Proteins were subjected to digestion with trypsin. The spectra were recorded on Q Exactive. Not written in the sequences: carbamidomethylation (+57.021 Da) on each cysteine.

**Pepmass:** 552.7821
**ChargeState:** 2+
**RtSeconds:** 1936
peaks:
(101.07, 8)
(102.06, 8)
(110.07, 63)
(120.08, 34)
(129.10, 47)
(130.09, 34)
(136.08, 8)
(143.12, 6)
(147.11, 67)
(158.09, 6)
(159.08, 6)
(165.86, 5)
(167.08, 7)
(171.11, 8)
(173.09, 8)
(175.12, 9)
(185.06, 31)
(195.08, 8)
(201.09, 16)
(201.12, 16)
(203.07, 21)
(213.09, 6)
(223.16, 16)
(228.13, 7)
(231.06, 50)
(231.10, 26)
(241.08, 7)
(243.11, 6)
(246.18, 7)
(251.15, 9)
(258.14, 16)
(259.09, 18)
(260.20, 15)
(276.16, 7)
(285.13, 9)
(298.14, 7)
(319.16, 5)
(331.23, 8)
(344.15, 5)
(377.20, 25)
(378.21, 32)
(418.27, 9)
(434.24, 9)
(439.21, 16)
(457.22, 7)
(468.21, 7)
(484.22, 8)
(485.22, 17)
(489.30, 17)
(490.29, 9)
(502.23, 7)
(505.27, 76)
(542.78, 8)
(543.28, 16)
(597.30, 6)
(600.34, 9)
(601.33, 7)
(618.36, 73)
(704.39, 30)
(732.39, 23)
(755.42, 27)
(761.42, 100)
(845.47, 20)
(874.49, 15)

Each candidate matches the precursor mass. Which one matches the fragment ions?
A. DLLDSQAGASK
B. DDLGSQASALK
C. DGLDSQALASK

Candidate B, DDLGSQASALK. Matched b and y ion counts: 2 for A, 9 for B and 4 for C.

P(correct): 99%
Fragment matches: 761.42 y8, 147.11 y1, 231.06 b2, 129.10 y1-H2O, 130.09 y1-NH3, 704.39 y7, 203.07 a2, 489.30 y5, 258.14 int LGS, 260.20 y2, 874.49 y9, 418.27 y4, 600.34 y6-NH3, 101.07 immonium Q, 331.23 y3